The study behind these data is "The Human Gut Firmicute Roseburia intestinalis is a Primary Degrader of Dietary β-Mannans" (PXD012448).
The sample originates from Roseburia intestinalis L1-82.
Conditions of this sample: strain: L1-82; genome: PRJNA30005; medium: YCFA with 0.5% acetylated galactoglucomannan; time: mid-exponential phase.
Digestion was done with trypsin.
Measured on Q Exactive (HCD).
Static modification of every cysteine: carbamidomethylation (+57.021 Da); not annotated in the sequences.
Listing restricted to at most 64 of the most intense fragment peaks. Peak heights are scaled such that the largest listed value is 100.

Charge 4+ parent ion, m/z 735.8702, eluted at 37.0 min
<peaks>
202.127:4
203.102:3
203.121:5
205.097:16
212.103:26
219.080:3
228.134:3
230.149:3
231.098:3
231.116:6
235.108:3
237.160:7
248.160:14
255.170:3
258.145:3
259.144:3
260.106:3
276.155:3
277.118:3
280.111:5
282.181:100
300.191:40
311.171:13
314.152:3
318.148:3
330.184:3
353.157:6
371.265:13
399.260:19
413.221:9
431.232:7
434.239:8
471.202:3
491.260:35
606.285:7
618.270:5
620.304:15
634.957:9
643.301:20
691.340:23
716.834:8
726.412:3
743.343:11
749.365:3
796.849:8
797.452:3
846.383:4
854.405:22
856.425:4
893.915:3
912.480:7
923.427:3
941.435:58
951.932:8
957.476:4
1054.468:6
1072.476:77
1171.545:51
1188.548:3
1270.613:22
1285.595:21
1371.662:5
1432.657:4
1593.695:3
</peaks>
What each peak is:
y2 +EK 276.16
y6 726.41
y7 +A 797.45
y8 +D 912.48
b3 +TNH 353.16
b16^2 893.92
y2-H2O 258.15
Possible sequences:
1. TNHLFM(+15.99)TGPSHTVFEAEIDASHILEK - 0.60
Observed mass: 2939.452 Da